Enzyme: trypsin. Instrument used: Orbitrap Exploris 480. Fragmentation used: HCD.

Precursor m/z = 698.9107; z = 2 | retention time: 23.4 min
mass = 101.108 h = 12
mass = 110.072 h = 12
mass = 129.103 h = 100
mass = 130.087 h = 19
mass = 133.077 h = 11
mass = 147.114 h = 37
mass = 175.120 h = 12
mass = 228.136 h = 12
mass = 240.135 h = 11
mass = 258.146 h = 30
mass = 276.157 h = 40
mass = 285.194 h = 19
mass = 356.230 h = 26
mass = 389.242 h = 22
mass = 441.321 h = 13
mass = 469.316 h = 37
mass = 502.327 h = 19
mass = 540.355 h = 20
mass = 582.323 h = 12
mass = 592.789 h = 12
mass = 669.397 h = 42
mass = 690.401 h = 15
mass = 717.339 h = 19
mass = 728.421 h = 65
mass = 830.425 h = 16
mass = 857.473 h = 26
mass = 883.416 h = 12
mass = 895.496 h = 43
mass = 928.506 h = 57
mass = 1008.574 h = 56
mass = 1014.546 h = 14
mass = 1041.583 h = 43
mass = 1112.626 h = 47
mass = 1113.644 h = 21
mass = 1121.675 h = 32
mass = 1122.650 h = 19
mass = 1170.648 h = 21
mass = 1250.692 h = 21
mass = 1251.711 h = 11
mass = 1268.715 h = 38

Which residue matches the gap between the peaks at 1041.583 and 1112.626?
Peak-to-peak difference 71.043; matches alanine (A), residue mass 71.037.

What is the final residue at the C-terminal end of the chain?
Lysine, symbol K.

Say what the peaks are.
{"147.114": "y(1) +K", "276.157": "y(2) +E", "389.242": "y(3) +I", "502.327": "y(4) +L", "728.421": "y(6) +PE", "857.473": "y(7) +E", "928.506": "y(8) +A", "1041.583": "y(9) +L", "1112.626": "y(10) +A", "1268.715": "y(12) +GV", "285.194": "b(3) +KGV", "356.230": "b(4) +A", "469.316": "b(5) +L", "540.355": "b(6) +A", "669.397": "b(7) +E", "895.496": "b(9) +PE", "1008.574": "b(10) +L", "1121.675": "b(11) +I", "1250.692": "b(12) +E", "129.103": "y(1)-H2O", "130.087": "y(1)-NH3", "258.146": "y(2)-H2O", "101.108": "a(1)", "441.321": "a(5)", "690.401": "prec-NH3++", "228.136": "internal GVA"}

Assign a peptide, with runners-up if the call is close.
1) KGVALAEPELIEK (99%)

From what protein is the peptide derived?
Adenylyl-sulfate reductase subunit alpha (aprA, A0A4P6HRV0, Solidesulfovibrio carbinolicus), residues 11 to 23.

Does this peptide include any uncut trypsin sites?
Yes; the enzyme missed 1, after K1.

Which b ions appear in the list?
b3, b4, b5, b6, b7, b9, b10, b11 and b12.